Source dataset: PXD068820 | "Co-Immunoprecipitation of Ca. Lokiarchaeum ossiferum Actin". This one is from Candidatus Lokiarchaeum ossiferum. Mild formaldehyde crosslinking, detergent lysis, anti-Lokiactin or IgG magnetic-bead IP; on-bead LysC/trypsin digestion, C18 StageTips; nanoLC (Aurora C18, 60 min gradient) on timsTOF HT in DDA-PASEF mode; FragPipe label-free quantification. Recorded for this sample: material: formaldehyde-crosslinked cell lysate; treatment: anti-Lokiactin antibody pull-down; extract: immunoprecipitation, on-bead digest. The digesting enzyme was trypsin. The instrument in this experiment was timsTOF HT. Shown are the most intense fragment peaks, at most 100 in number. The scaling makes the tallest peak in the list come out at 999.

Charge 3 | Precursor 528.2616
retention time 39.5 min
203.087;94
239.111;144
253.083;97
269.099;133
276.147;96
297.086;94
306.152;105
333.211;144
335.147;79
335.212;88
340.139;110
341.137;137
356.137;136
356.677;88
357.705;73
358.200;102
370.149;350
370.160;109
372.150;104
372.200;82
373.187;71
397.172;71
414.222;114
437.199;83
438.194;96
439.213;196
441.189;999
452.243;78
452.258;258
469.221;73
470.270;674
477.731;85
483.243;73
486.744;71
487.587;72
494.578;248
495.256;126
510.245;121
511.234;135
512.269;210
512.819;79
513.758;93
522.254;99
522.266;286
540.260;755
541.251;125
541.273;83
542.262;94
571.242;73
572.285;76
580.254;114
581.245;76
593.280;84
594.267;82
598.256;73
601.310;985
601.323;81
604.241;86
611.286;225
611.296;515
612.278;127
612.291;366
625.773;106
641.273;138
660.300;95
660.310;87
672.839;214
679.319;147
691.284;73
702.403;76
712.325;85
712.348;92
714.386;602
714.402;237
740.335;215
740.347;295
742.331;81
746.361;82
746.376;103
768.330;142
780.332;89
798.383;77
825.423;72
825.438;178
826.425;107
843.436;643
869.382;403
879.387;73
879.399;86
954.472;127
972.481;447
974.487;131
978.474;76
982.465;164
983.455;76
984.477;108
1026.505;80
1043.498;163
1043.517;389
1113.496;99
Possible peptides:
1) THMAVAEELMHSVK (99%)
Elemental formula: C67H111N19O21S2
Calculated monoisotopic mass: 1581.7643 Da
Explained intensity: 58%
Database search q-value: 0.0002
Residues the ladder does not order: S12-K14
Fragment annotation:
- y3, 333.211
- y4, 470.270
- y5, 601.310
- y6, 714.402
- y6²⁺, 357.705
- y7, 843.436
- y8, 972.481
- y8²⁺, 486.744
- y9, 1043.517
- y9²⁺, 522.266
- y12²⁺, 672.839
- y13³⁺, 494.578
- b2, 239.111
- b3, 370.149
- b4, 441.189
- b5, 540.260
- b6, 611.296
- b6²⁺, 306.152
- b7, 740.335
- b8, 869.382
- b9, 982.465
- b10, 1113.496
- y4-H2O, 452.258
- y7-H2O, 825.423
- y7-NH3, 826.425
- y8-H2O, 954.472
- y8-H2O²⁺, 477.731
- y9-NH3, 1026.505
- y9-NH3²⁺, 513.758
- b6-H2O, 593.280
- b12-H2O²⁺, 660.300
- a7, 712.348
- prec-H2O³⁺, 522.254
- MA internal, 203.087
- MHS internal, 356.137
- MAVA internal, 373.187
- HMAV internal, 439.213
- LMHS internal, 469.221
- ELMH internal, 511.234